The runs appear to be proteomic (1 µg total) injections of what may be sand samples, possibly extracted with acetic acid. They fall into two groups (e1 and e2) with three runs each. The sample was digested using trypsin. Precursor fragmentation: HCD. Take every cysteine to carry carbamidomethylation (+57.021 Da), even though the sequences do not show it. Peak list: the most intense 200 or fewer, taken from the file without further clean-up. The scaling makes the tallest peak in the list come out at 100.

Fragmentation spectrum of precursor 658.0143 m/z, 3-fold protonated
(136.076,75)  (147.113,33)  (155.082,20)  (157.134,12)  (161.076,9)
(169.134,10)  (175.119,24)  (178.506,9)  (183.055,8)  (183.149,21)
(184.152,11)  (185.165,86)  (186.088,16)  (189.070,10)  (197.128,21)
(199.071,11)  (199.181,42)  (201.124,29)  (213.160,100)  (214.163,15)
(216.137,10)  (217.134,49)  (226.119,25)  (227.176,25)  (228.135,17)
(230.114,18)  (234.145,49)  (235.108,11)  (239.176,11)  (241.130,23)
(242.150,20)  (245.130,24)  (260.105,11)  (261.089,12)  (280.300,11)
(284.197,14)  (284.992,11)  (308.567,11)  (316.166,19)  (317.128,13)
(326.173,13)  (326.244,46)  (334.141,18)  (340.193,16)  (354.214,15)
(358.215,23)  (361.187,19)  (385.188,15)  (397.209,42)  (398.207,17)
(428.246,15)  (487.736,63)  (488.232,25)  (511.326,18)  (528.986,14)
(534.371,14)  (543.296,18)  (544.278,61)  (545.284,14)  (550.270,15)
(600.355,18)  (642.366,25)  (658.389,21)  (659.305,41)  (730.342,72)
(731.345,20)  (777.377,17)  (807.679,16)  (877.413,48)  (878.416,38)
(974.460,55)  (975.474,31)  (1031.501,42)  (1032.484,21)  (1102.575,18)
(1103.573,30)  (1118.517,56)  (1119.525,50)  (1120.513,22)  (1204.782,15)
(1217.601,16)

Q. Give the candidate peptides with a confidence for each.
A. VLLLGAGMVSGPFADFYSK
Certainty: 99%

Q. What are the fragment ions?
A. 213.160 = b2, 185.165 = a2, 136.076 = imm(Y), 730.342 = y6, 487.736 = y8^2+, 544.278 = y4, 1118.517 = y10, 974.460 = y8, 1119.525 = y10 13C, 217.134 = int. PF-CO, 234.145 = y2, 877.413 = y7, 326.244 = b3, 397.209 = y3, 199.181 = int. LL-CO, 878.416 = y7 13C, 147.113 = y1, 227.176 = int. LL, 245.130 = int. PF, 731.345 = y6 13C, 155.082 = int. GP, 242.150 = int. LGA, 316.166 = int. PFA, 334.141 = int. FAD, 186.088 = int. GAG, 214.163 = b2 13C, 545.284 = y4 13C, 284.197 = int. LLG, 317.128 = int. GAGM, 260.105 = int. AGM, 189.070 = int. GM, 216.137 = y2-H2O, 161.076 = int. GM-CO

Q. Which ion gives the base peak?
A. The peak at m/z 213.160 comes from b2, that is, the first 2 residues (VL), charge 1+.

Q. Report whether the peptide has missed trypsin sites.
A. None.

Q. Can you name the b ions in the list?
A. b2 and b3.